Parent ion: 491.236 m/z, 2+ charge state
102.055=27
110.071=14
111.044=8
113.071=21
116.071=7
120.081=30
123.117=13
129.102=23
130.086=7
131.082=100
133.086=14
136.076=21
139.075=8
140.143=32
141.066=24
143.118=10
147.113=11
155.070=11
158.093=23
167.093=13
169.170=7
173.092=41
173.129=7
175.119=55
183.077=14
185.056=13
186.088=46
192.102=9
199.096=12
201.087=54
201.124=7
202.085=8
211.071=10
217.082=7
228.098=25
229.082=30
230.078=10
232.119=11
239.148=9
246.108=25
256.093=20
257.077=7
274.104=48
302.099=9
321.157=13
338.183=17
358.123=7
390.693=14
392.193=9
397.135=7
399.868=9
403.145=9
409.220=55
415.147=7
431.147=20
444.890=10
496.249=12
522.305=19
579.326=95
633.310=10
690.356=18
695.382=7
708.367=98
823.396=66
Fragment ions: 175.119 is y_1+ +R; 338.183 is y_2+ +Y; 409.220 is y_3+ +A; 522.305 is y_4+ +I; 579.326 is y_5+ +G; 708.367 is y_6+ +E; 823.396 is y_7+ +D; 274.104 is b_2+ +(cam)-TD; 403.145 is b_3+ +E; 158.093 is y_1-NH3+; 321.157 is y_2-NH3+; 392.193 is y_3-NH3+; 690.356 is y_6-H2O+; 256.093 is b_2-H2O+; 131.082 is a_1+; 246.108 is a_2+; 302.099 is internal DEG; 102.055 is imm. E; 136.076 is imm. Y
Suggested sequence: (cam)-TDEGIAYR [90%]
Modified residues: carbamidomethylation on the N-terminus | Chemical formula: C41H64N12O16 | Matched intensity: 52% | Bonds covered: 7 of 7 | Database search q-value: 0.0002 | Residues the ladder does not order: none

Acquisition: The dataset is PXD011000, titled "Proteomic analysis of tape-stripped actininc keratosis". Species of origin: Homo sapiens. Recorded for this sample: material: skin stratum corneum (tape strip); clinical group: normal skin. Proteins were subjected to digestion with trypsin. The mass spectrometer used was Q Exactive, with HCD as the fragmentation method.